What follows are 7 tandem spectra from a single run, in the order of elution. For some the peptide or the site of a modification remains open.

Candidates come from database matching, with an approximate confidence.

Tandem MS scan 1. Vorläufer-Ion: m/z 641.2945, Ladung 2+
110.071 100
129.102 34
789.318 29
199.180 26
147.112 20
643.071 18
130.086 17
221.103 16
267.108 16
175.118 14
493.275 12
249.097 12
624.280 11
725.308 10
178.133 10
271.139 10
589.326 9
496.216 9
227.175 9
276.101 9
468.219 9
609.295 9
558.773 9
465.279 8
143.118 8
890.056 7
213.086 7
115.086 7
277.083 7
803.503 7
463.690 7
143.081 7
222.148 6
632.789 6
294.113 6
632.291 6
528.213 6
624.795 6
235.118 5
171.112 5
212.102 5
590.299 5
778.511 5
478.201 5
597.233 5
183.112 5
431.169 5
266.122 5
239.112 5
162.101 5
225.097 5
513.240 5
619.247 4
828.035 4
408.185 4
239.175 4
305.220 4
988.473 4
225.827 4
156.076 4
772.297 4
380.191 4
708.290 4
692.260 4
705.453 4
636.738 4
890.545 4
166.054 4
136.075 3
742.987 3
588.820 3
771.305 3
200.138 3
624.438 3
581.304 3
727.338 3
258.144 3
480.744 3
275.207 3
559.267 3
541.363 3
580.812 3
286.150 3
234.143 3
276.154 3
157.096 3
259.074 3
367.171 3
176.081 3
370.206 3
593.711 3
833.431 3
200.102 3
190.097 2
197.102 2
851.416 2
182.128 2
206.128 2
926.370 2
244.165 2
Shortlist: {"LIEHPSSSHQM[Oxidation]": "firm"}
Peptide ends: one end was not made by the enzyme
Order not fixed by the main ion series: none
What each peak is:
166.05 y1
294.11 y2
431.17 y3
692.26 y6
789.32 y7
926.37 y8
463.69 y8^2+
528.21 y9^2+
227.18 b2
493.28 b4
851.42 b8
988.47 b9
558.77 b10^2+
276.10 y2-18
277.08 y2-17
367.17 y3-64
771.31 y7-18
772.30 y7-17
496.22 y9-64^2+
833.43 b8-18
199.18 a2
465.28 a4
609.30 precursor-64^2+
632.29 precursor-18^2+
632.79 precursor-17^2+
380.19 int IEH
110.07 immonium H

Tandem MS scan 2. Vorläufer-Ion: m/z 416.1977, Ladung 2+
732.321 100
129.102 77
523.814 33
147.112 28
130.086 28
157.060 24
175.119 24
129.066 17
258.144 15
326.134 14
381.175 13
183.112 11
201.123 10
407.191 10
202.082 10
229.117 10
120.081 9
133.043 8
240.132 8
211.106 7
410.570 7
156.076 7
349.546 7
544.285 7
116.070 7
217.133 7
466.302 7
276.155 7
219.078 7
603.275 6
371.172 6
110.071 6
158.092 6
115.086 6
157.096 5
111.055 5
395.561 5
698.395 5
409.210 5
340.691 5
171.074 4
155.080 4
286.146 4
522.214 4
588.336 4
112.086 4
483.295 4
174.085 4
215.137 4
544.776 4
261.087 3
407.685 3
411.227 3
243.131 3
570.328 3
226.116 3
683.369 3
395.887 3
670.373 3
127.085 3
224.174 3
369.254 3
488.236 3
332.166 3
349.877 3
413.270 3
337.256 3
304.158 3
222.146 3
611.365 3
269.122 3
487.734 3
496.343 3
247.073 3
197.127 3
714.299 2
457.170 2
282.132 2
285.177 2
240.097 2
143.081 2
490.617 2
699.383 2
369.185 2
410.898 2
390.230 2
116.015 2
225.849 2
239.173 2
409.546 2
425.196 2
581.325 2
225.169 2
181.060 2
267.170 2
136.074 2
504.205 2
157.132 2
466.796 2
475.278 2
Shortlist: {"VEVD[Dehydrated]MEK": "fair", "VE[Dehydrated]VDMEK": "speculative"}
These differ only in where the modification sits.
What each peak is for the first candidate:
147.11 y1
276.16 y2
407.19 y3
504.21 y4
603.28 y5
732.32 y6
229.12 b2
425.20 b4
129.10 y1-18
130.09 y1-17
258.14 y2-18
714.30 y6-18
211.11 b2-18
201.12 a2
407.69 precursor-17^2+
326.13 int EVD[Dehydrated]
457.17 int EVD[Dehydrated]M

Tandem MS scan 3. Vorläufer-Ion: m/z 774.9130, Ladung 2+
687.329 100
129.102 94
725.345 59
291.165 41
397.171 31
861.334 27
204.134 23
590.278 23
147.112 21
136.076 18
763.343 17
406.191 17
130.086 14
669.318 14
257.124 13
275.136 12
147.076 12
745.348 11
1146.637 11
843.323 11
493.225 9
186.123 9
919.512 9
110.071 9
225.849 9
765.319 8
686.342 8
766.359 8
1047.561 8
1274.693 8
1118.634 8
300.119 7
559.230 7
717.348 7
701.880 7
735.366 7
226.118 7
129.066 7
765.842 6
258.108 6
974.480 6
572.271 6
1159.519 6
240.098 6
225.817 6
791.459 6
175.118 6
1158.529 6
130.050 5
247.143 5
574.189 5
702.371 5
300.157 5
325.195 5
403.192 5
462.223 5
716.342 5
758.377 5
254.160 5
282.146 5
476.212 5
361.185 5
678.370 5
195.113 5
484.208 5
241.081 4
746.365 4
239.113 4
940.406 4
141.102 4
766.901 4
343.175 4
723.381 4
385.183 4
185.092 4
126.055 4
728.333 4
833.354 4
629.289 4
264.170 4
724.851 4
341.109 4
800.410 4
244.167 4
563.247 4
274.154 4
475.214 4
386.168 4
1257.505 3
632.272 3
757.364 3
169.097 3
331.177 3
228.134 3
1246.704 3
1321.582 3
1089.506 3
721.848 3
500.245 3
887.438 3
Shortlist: {"RPAPQQIQQVQQQ": "good"}
Peptide ends: one end was not made by the enzyme
Order not fixed by the main ion series: R1-P2, P4-Q6
What each peak is:
147.08 y1
275.14 y2
403.19 y3
758.38 y6
254.16 b2
325.20 b3
678.37 b6
791.46 b7
919.51 b8
1047.56 b9
1146.64 b10
1274.69 b11
701.88 b12^2+
129.07 y1-18
130.05 y1-17
257.12 y2-18
258.11 y2-17
385.18 y3-18
386.17 y3-17
331.18 b6-17^2+
1118.63 a10
1246.70 a11

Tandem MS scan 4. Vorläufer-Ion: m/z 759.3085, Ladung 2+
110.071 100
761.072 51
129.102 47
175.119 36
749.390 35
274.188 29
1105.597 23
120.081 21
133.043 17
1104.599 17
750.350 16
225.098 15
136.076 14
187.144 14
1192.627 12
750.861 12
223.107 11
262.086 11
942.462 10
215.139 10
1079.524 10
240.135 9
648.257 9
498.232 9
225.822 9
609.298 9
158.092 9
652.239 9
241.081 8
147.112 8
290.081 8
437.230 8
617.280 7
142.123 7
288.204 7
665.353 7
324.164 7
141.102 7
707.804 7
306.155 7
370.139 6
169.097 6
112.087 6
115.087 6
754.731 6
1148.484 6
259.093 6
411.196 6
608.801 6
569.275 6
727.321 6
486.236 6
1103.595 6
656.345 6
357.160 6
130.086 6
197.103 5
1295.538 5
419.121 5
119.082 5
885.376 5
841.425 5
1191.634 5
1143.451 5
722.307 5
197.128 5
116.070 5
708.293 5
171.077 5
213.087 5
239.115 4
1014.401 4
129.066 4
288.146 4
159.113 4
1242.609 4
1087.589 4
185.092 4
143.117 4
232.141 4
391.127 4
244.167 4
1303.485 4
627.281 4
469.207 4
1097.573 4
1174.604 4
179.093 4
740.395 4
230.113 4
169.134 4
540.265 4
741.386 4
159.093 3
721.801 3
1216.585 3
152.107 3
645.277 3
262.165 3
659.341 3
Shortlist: {"LTC[Carbamidomethyl]EEEEEKM[Oxidation]FG": "good"}
Peptide ends: one end was not made by the enzyme
Order not fixed by the main ion series: L1-T2
What each peak is:
223.11 y2
370.14 y3
498.23 y4
627.28 y5
885.38 y7
1014.40 y8
1143.45 y9
1303.49 y10
652.24 y10^2+
215.14 b2
1148.48 b9
1295.54 b10
648.26 b10^2+
721.80 b11^2+
197.13 b2-18
357.16 b3-18
187.14 a2
120.08 immonium F
133.04 immonium C(cam)
722.31 b11^2+ isotope

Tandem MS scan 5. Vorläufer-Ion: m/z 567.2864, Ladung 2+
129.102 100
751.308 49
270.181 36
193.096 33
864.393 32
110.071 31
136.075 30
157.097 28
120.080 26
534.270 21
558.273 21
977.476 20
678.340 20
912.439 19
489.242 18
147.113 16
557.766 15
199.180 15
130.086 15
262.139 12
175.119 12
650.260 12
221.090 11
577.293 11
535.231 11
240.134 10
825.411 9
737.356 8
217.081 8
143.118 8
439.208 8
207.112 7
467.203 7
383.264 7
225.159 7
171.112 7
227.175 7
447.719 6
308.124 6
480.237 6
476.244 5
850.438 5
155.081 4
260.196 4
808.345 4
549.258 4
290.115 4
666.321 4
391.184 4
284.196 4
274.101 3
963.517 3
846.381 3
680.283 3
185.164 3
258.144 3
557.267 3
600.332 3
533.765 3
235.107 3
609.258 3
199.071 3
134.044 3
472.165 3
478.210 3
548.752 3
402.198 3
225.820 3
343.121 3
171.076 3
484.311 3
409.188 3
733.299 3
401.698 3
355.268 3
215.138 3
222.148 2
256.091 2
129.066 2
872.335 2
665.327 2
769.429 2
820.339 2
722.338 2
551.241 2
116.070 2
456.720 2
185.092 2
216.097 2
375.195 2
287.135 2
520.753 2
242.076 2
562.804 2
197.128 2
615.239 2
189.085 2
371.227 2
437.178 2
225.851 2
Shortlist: {"GVLLTDGSEKD": "firm"}
Peptide ends: one end was not made by the enzyme
Order not fixed by the main ion series: G1-V2
What each peak is:
134.04 y1
262.14 y2
391.18 y3
478.21 y4
535.23 y5
650.26 y6
751.31 y7
864.39 y8
977.48 y9
489.24 y9^2+
157.10 b2
270.18 b3
383.26 b4
484.31 b5
733.30 y7-18
846.38 y8-18
480.24 y9-18^2+
129.10 a2
355.27 a4
189.09 int TD-28
197.13 int LT-18
199.07 int TD-18
199.18 int LL-28
215.14 int LT
217.08 int TD
227.18 int LL
240.13 int EK-18
256.09 int TDG-18
258.14 int EK
274.10 int TDG
402.20 int GSEK

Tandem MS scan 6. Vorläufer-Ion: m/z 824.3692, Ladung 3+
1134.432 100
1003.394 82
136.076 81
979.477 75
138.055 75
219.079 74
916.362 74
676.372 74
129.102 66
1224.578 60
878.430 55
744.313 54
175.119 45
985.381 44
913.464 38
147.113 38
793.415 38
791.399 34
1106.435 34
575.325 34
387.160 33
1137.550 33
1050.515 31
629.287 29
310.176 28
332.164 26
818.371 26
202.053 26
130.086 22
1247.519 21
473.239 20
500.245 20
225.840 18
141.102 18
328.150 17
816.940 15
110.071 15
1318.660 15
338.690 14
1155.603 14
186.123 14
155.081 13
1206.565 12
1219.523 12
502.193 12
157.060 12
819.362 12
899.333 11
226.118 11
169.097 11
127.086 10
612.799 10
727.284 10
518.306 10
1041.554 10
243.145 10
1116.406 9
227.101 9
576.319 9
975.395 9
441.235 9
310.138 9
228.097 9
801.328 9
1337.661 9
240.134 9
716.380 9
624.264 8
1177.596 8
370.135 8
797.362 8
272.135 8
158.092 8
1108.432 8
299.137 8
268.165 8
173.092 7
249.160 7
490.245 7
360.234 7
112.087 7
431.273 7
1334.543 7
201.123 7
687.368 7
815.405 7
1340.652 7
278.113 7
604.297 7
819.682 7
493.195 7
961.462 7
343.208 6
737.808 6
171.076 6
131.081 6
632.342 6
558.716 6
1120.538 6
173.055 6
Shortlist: {"RDDIEDGDSMISSATSDTGSAK[Carbamidomethyl]R": "good"}
Order not fixed by the main ion series: R1-D2
What each peak is:
175.12 y1
360.23 y2
431.27 y3
518.31 y4
575.33 y5
676.37 y6
338.69 y6^2+
791.40 y7
878.43 y8
979.48 y9
490.25 y9^2+
1050.52 y10
1137.55 y11
1224.58 y12
612.80 y12^2+
1337.66 y13
272.14 b2
387.16 b3
500.25 b4
629.29 b5
744.31 b6
801.33 b7
916.36 b8
1003.39 b9
1134.43 b10
1247.52 b11
624.26 b11^2+
1334.54 b12
158.09 y1-17
343.21 y2-17
961.46 y9-18
1206.57 y12-18
370.14 b3-17
727.28 b6-17
899.33 b8-17
985.38 b9-18
493.20 b9-18^2+
558.72 b10-18^2+
737.81 b14-18^2+
975.40 a9
1106.44 a10
1219.52 a11
818.37 precursor-18^3+
155.08 int AT-18
173.06 int DG
173.09 int AT
201.12 int IS
219.08 int SM
332.16 int SMI
112.09 immonium R-17

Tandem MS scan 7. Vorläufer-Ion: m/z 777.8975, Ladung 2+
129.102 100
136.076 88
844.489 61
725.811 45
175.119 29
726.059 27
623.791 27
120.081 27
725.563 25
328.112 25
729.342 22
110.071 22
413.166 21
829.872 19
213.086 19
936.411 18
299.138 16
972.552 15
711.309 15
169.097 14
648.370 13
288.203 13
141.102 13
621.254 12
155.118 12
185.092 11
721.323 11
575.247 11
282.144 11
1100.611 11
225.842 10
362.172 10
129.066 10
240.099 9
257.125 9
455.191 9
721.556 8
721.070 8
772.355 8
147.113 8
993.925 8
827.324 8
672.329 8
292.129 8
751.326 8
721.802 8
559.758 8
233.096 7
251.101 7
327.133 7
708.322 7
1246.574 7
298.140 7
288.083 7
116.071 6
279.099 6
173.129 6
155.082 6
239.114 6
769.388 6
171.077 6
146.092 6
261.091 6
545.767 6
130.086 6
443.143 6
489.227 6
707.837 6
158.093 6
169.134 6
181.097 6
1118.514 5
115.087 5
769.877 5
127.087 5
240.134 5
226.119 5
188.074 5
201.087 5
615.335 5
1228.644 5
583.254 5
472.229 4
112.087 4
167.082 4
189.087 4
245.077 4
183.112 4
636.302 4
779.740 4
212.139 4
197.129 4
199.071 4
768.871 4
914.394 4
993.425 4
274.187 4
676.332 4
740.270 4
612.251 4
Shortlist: {"YYQQQPVSTSVVR": "firm"}
Peptide ends: one end was not made by the enzyme
Order not fixed by the main ion series: P6-V7, S8-V11
What each peak is:
175.12 y1
274.19 y2
648.37 y6
844.49 y8
972.55 y9
1100.61 y10
1228.64 y11
327.13 b2
455.19 b3
583.25 b4
711.31 b5
158.09 y1-17
299.14 a2
769.39 precursor-17^2+
112.09 immonium R-17
136.08 immonium Y

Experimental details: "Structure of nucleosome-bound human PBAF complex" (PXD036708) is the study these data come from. Sample from Homo sapiens. Structural study of the recombinant 13-subunit human PBAF chromatin remodeling complex bound to an in vitro acetylated nucleosome in the ADP-BeF3 state. Cross-linking mass spectrometry of the PBAF-nucleosome complex supported cryo-EM model building; the three runs are repeat injections of one cross-linked sample. The proteins underwent trypsin digestion. The instrument was Q Exactive, and the fragmentation method was HCD.